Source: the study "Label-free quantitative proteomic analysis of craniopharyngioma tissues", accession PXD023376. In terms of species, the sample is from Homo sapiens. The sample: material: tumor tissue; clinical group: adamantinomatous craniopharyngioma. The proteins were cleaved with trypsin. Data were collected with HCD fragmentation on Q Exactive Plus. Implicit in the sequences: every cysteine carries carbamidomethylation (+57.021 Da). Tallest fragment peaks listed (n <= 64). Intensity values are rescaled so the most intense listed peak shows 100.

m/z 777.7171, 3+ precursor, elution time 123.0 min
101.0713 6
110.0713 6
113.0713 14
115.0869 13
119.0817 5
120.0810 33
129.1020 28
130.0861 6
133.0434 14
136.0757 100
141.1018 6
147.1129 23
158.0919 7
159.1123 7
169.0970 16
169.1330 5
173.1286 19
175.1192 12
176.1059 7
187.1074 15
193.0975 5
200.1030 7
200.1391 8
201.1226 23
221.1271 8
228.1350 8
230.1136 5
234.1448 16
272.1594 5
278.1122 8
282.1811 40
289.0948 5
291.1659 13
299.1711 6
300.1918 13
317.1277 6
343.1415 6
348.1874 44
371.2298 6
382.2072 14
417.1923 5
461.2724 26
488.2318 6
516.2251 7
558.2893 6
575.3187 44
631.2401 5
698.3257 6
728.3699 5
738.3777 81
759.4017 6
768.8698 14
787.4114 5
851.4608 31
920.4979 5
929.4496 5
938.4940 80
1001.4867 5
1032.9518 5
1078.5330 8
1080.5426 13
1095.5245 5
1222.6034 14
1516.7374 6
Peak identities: 147.11 [y1], 234.14 [y2], 291.17 [y3], 348.19 [y4], 461.27 [y5], 575.32 [y6], 738.38 [y7], 851.46 [y8], 938.49 [y9], 187.11 [b2], 300.19 [b3], 371.23 [b4], 929.45 [b11], 129.10 [y1-18], 130.09 [y1-17], 558.29 [y6-17], 169.10 [b2-18], 282.18 [b3-18], 698.33 [b8-18], 159.11 [a2], 173.13 [internal SL-28], 200.10 [internal AGA], 200.14 [internal NL-28], 201.12 [internal SL], 228.14 [internal NL], 272.16 [internal SLA], 278.11 [internal YN], 289.09 [internal GAC], 317.13 [internal CGV], 133.04 [C(cam) immonium], 136.08 [Y immonium]
Proposed peptide: VSLAGACGVGGYGSRSLYNLGGSK isolated at M+1, high, 85%
Modified residues: only the fixed ones
Chemical formula: C99H160N30O33S
Theoretical neutral mass: 2329.1485 Da
Explained intensity: 72%
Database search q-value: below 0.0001
Species: Homo sapiens
Order not shown by the fragments: V1-S2, G5-G11, Y12-R15